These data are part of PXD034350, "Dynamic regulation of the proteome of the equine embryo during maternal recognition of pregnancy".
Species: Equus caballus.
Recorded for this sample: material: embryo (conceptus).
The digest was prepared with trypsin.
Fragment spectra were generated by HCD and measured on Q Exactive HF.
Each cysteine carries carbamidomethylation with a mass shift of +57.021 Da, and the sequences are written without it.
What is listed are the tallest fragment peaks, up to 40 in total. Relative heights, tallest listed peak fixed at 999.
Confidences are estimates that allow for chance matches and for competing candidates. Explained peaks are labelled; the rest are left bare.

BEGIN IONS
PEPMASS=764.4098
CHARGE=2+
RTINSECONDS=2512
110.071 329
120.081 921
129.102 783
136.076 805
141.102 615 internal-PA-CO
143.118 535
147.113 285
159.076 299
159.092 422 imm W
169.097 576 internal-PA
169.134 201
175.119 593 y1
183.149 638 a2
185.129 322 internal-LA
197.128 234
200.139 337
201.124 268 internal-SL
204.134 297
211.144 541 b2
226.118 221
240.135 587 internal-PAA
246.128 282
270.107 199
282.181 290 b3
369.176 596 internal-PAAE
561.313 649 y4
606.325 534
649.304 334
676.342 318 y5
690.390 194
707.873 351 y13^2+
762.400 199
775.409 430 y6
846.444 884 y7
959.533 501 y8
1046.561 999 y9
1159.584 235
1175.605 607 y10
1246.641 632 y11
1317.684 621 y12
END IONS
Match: LPAAESLAVDWVTR (0.99)
Mods: none
Molecular formula: C69H110N18O21
Monoisotopic mass: 1526.8093 Da
Mass error: -2.8 ppm
Matched intensity: 61%
Bond coverage: 11 of 13
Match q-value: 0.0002
Protein's organism: Equus caballus